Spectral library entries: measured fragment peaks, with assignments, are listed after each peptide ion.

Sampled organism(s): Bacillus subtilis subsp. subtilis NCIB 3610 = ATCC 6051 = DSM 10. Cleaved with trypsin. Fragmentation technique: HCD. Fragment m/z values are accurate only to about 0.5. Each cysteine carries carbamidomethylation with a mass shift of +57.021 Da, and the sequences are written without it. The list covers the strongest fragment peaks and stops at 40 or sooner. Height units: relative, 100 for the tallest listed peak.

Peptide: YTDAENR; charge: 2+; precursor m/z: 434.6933
237.2(23) [a2]
238.1(3)
239.1(5)
244.1(7)
249.1(8)
254.2(8)
265.1(7) [b2]
272.0(9) [y2-NH3]
274.0(3)
289.2(8) [y2]
299.3(6)
300.2(7)
306.1(4)
313.0(4)
344.1(4)
369.2(8)
371.1(100)
372.1(27)
373.2(5)
391.3(3)
399.1(3)
400.1(3)
403.3(5)
405.1(5)
416.1(5)
417.1(22)
418.1(7) [y3]
426.1(30) [parent-H2O^2+]
466.2(4)
489.2(18) [y4]
490.1(3) [y4 M+1]
497.2(33)
498.2(30)
603.0(4)
604.1(53) [y5]
605.2(8) [y5 M+1]
684.2(3)
705.2(23) [y6]
706.3(6) [y6 M+1]
715.1(4)
Match probability: 99%

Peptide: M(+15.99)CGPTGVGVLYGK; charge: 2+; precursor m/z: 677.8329
204.2(73) [y2]
244.1(40)
256.1(25)
301.1(25)
308.1(65) [b2]
309.1(26)
312.1(43)
345.2(40)
346.2(19)
365.1(38) [b3]
367.2(78) [y3]
368.2(34)
409.1(61)
410.1(28)
427.2(74)
428.2(32)
480.2(50) [y4]
481.2(32)
496.4(21)
538.1(23)
555.2(21)
588.3(75)
589.3(56)
636.2(42) [y6]
637.3(57)
641.3(19)
669.7(54)
687.2(80)
688.2(100)
792.4(25) [y8]
793.7(41)
800.4(57)
801.5(80)
912.4(30)
929.4(47)
990.5(23) [y10]
991.5(48)
1044.5(40)
1047.5(21) [y11]
1048.7(85)
Match probability: 90%

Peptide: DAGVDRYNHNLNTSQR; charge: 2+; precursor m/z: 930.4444
244.2(4)
286.1(3) [y2-NH3]
303.1(3) [y2]
373.1(2) [y3-NH3]
390.1(3) [y3]
491.2(3) [y4]
571.5(3)
588.3(2) [y5-NH3]
605.2(4) [y5]
614.2(4) [b6]
628.4(2)
685.1(3)
693.3(8)
701.9(39) [y11^2+]
718.2(4) [y6]
750.9(3)
777.1(3)
794.6(2)
815.3(3) [y7-NH3]
832.4(4) [y7]
837.5(3) [y14^2+]
843.2(4)
852.0(2)
864.3(15) [y15-H2O^2+ or y15-NH3^2+]
873.0(100) [y15^2+]
874.3(2) [b8-NH3]
878.4(2)
891.4(8) [b8]
892.4(4) [b8 M+1]
900.4(14)
904.7(4)
908.3(5)
909.2(3)
913.3(21)
922.0(76)
923.4(3)
969.4(6) [y8]
1028.4(5) [b9]
1083.4(3) [y9]
1142.8(3)
Match probability: 99%

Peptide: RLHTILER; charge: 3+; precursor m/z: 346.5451
204.3(33) [b3^2+]
215.2(9)
223.3(6)
225.2(9)
232.2(34)
240.8(13)
242.2(20) [a2]
243.1(9)
245.8(20) [b4-H2O^2+ or b6^3+]
253.2(5) [b2-NH3]
254.6(18) [b4^2+]
269.2(9)
270.2(32) [b2]
278.9(6)
279.9(6)
287.1(11) [y2-NH3]
288.3(73)
302.4(8) [b5-H2O^2+]
304.2(22) [y2]
321.1(6)
334.8(6)
340.7(86) [parent-H2O^3+]
361.2(5)
375.8(6) [y6-H2O^2+]
379.3(13) [a3]
382.2(6)
389.2(7) [b3-H2O]
400.2(9) [y3-NH3]
407.2(40) [b3]
408.2(8) [b3 M+1]
417.2(100) [y3]
418.2(17) [y3 M+1]
464.1(18)
474.2(10)
480.4(6)
490.3(12) [b4-H2O]
508.3(12) [b4]
530.2(37) [y4]
531.2(10) [y4 M+1]
631.3(17) [y5]
Match probability: 99%

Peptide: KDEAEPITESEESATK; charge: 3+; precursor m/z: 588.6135
215.1(48)
231.1(26) [y2-NH3]
233.1(32)
243.1(26)
257.1(19)
258.2(21)
276.1(20)
284.1(32)
285.1(30)
288.4(17)
294.2(17)
312.2(21)
316.1(16)
319.0(18) [y3]
354.0(18)
406.1(18) [y4]
414.0(18)
442.3(16)
444.0(19) [b4]
464.1(20)
481.2(18)
482.2(27) [y9-H2O^2+]
510.2(21)
535.2(31) [y5]
544.3(17)
570.2(60)
571.1(100)
573.1(94) [b5]
574.1(21) [b5 M+1]
670.2(31) [b6]
672.2(21)
751.4(50) [y7]
752.2(17) [y7 M+1]
783.3(30) [b7]
787.3(61)
848.3(35)
880.3(22) [y8]
898.3(32)
916.3(48)
981.5(39) [y9]
Match probability: 99%